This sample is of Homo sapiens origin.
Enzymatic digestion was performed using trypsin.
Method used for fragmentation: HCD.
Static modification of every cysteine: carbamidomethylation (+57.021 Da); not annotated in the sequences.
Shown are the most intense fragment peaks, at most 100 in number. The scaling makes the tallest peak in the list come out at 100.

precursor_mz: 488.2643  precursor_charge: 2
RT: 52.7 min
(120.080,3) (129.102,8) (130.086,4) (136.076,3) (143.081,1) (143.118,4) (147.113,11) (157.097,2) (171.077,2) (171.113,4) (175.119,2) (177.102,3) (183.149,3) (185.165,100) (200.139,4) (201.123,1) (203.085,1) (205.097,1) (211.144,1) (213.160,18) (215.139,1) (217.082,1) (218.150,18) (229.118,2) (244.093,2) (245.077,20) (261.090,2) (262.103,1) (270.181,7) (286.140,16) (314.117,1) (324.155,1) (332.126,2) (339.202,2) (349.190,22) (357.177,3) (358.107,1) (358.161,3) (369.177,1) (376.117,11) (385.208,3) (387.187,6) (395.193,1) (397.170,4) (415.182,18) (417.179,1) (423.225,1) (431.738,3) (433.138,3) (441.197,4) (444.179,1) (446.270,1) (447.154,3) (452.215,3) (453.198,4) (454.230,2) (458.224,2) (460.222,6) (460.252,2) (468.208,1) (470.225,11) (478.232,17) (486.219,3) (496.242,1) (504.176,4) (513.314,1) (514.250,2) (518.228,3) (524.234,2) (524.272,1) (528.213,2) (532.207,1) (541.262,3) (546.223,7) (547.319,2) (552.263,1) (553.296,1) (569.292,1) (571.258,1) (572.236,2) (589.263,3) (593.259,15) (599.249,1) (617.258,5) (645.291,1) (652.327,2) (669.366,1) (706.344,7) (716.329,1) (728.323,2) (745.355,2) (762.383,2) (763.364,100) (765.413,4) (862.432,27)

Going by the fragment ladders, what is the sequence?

The precursor's neutral mass is 974.514 Da, given m/z 488.2643 and charge 2+.

y ions in order from the C-terminus, measured from water plus a proton (19.018):
y1 147.113: +128.095 = K
y2 218.150: +71.037 = A
y3 349.190: +131.040 = M
y4 478.232: +129.042 = maybe E
y5 593.259: +115.027 = D
y6 706.344: +113.085 = L/I
y7 763.364: +57.020 = G
y8 862.432: +99.068 = V
Mass difference, last y ion to MH+: 113.09 = L/I

b series (read from the N-terminus; start 1.007, a proton):
b2 213.160: +212.153 = a gap (could be L/I + V, in either order)
b3 270.181: +57.021 = G

Putting the steps together: LVGLD{129.042}MAK. This is not a full sequence. Leu and Ile weigh the same, so both are written L.

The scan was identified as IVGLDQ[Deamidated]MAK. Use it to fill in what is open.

Q[Deamidated] weighs 129.043, for the gap of 129.042.
Peptide mass: 974.511 Da (calculated).

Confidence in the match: 99%
Assignments:
a2	185.165
y7	763.364
y8	862.432
y3	349.190
int DQ[Deamidated]	245.077
b2	213.160
y2	218.150
int GLDQ[Deamidated]	415.182
y4	478.232
int GLD	286.140
y5	593.259
y1	147.113
int DQ[Deamidated]M	376.117
y1-H2O	129.102
b3	270.181
y6	706.344
y4-H2O	460.222
int GL-CO	143.118
int GL	171.113
y2-H2O	200.139
y1-NH3	130.086
int LDQ[Deamidated]	358.161
int VGLD	385.208
int DQ[Deamidated]MA	447.154
int LD	229.118
int Q[Deamidated]M	261.090
int Q[Deamidated]MA	332.126
int VG	157.097
y7-H2O	745.355
y2-NH3	201.123
int DQ[Deamidated]-CO	217.082
int MA	203.085